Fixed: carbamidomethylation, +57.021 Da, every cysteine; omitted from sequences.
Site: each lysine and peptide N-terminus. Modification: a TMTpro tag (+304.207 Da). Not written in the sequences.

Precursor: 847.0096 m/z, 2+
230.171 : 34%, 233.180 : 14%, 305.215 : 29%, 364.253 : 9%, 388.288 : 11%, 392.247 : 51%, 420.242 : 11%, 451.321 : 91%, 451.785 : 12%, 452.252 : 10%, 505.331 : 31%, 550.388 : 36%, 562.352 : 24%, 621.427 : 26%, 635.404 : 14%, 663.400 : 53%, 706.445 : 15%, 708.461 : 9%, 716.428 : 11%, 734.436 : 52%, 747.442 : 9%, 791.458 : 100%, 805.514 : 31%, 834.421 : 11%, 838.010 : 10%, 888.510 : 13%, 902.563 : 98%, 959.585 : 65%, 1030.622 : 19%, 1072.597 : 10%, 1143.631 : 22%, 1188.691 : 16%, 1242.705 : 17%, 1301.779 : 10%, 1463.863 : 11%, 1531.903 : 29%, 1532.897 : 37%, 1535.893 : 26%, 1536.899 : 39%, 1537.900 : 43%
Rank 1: SLGTAGPPSAVK (confidence 0.99)
Monoisotopic mass: 1692.0067 Da
Matched intensity: 76%
Backbone bonds with an ion: 11 of 11
From protein: G protein-regulated inducer of neurite outgrowth 1 (GPRIN1, Q7Z2K8)
Organism: Homo sapiens
Observed mass: 1692.005 Da
Labelled peaks: y_1 451.321; y_2 550.388; y_3 621.427; y_4 708.461; y_5 805.514; y_6 902.563; y_6++ 451.785; y_7 959.585; y_8 1030.622; y_10 1188.691; y_11 1301.779; b_1 392.247; b_2 505.331; b_3 562.352; b_4 663.400; b_5 734.436; b_6 791.458; b_7 888.510; b_9 1072.597; b_10 1143.631; b_11 1242.705; b_5-H2O 716.428; a_1 364.253; a_4 635.404; a_5 706.445; precursor-H2O++ 838.010; PPSAV internal 452.252; whole tag 305.215

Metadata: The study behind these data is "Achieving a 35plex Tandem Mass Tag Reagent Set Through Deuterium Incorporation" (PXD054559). Sample organism: Homo sapiens. Sample details: material: cells. Protease used: trypsin. Fragmentation technique: HCD.